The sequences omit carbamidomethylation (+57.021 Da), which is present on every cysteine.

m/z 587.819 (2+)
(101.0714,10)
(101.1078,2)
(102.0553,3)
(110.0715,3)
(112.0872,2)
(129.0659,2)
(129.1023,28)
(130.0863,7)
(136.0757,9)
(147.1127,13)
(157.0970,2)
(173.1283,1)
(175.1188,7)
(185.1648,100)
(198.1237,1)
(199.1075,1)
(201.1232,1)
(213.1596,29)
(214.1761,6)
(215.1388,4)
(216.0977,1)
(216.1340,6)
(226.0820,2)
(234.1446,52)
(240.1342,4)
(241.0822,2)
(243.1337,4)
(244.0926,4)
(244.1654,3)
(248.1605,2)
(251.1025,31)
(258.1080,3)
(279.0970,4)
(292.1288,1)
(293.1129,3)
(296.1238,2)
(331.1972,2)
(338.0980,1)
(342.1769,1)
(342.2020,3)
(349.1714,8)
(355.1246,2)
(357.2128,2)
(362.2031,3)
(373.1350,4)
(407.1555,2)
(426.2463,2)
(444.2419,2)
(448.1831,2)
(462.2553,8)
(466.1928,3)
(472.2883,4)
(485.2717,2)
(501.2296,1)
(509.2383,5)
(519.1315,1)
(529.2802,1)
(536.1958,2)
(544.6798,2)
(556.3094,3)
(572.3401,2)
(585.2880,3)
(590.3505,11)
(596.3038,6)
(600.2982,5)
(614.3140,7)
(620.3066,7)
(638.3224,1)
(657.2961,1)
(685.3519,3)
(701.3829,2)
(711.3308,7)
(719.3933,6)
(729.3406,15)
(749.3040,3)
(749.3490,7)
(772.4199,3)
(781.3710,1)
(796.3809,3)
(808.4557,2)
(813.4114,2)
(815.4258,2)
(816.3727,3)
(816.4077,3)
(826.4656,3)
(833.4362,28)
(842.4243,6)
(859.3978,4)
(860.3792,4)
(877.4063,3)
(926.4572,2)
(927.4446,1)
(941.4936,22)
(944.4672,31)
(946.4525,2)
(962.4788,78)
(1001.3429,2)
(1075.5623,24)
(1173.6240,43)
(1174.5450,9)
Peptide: VIENEKLDSK (confidence 99%)
Modified residues: none
Calculated monoisotopic mass: 1173.6241 Da
Matched intensity: 64%
Protein: OTU domain-containing protein 6B-like (LOC104234705, A0A1U7XI48)
Residues: 158-167
Measured neutral mass: 1173.623 Da
Order not shown by the fragments: none
Fragment annotation: 101.1078 immonium K; 102.0553 immonium E; 129.1023 y1-H2O; 130.0863 y1-NH3; 147.1127 y1; 185.1648 a2; 213.1596 b2; 215.1388 int(IE-CO); 216.0977 int(EN-CO); 216.1340 y2-H2O; 226.0820 int(EN-H2O); 234.1446 y2; 243.1337 int(IE); 244.0926 int(EN); 342.2020 b3; 349.1714 y3; 355.1246 int(ENE-H2O); 357.2128 int(KLD); 373.1350 int(ENE); 444.2419 y4-H2O; 462.2553 y4; 485.2717 int(NEKL); 501.2296 int(ENEK); 529.2802 y9-H2O++; 572.3401 y5-H2O; 585.2880 b5; 590.3505 y5; 701.3829 y6-H2O; 719.3933 y6; 808.4557 b7-H2O; 815.4258 y7-H2O; 816.4077 y7-NH3; 826.4656 b7; 833.4362 y7; 941.4936 b8; 944.4672 y8-H2O; 962.4788 y8; 1075.5623 y9

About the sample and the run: The sample was taken from Nicotiana benthamiana. The sample: material: leaf; extract: streptavidin-enriched biotinylated proteins; treatment: biotin labelling; method: Q Exactive HF, top7; pooled peak list. Proteins were cut into peptides with trypsin. Multiply charged fragments may be listed at their singly charged m/z, since the data were charge-deconvoluted.